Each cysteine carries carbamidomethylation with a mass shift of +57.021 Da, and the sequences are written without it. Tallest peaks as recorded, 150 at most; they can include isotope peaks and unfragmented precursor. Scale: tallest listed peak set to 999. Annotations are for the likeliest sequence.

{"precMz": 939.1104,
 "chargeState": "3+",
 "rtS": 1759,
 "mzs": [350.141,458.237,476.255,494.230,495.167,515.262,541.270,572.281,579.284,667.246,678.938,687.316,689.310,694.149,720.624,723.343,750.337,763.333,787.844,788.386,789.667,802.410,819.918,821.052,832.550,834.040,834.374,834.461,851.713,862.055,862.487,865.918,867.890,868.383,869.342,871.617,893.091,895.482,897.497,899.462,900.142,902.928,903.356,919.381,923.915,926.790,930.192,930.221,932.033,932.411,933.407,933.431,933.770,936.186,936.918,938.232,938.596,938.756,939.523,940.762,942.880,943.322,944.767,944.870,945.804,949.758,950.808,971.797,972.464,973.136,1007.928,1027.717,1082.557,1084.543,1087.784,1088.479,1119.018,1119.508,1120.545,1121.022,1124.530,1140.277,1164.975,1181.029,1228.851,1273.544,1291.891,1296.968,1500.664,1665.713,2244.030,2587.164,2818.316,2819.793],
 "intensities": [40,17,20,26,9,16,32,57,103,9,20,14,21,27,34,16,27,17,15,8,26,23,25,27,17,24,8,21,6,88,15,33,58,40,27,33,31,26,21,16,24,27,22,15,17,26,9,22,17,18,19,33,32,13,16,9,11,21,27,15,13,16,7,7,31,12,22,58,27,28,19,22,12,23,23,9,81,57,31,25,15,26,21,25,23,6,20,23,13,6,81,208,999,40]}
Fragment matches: y4 458.24, y5 515.26, y6 572.28, y7 687.32, y15 1500.66, y17^2 867.89, y18^2 932.41, y21^2 1119.02, b5 579.28, b9^2 541.27, b20 2244.03, p-NH3^3 933.43, p-NH3^3 13C 933.77
Call: TKPHDPLYEPHLDGQDGDLDGGPGER - very likely, 90%
Modified residues: none
Precursor mass error: +8.8 ppm
Share of listed intensity explained: 16%
Cleavages seen: 8 of 25
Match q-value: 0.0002
Protein match: Pseudouridine synthase (CCNA_00230, A0A0H3C6A3)
Organism: Caulobacter vibrioides
Measured neutral mass: 2814.309 Da

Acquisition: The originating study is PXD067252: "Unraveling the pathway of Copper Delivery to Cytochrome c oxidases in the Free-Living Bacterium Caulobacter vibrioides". Taxon: Caulobacter vibrioides NA1000. Sample conditions: strain: NA1000; material: whole cells. Enzymatic digestion was performed using trypsin. Data acquired on timsTOF Pro.